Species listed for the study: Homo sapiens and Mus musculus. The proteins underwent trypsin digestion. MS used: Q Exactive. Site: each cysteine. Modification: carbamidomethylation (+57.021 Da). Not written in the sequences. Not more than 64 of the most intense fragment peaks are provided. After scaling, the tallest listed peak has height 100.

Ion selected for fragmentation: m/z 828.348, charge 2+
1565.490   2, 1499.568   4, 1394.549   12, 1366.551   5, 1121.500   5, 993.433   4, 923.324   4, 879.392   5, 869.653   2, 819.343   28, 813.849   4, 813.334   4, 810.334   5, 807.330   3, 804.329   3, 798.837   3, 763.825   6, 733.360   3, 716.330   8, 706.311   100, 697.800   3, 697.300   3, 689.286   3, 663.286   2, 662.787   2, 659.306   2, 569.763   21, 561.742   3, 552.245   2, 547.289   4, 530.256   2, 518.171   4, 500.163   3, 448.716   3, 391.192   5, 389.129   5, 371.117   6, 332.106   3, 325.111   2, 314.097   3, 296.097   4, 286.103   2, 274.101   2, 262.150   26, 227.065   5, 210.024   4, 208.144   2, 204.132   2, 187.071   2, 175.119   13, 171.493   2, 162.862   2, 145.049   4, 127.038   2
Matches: {"(+42.01)-SDSGEQNYGERESR": "secure"}
Molecular formula: C64H98N22O30
Share of listed intensity explained: 82%
Precursor neutral mass: 1654.681 Da
Residues the ladder does not order: Q6-N7, G9-E10
Fragment annotation: 175.119 y1, 187.071 int GE, 227.065 b2-H2O, 262.150 y2, 274.101 int SGE, 314.097 b3-H2O, 332.106 b3, 371.117 b4-H2O, 389.129 b4, 391.192 y3, 448.716 y7^2+, 500.163 b5-H2O, 518.171 b5, 547.289 y4, 569.763 y9^2+, 659.306 y5-NH3, 662.787 y11^2+, 663.286 y11^2+ isotope, 697.300 y12-H2O^2+, 697.800 y12-NH3^2+, 706.311 y12^2+, 716.330 y6-NH3, 733.360 y6, 763.825 y13^2+, 819.343 precursor-H2O^2+, 879.392 y7-NH3, 923.324 b8, 993.433 y8-NH3, 1121.500 y9-NH3, 1366.551 a12, 1394.549 b12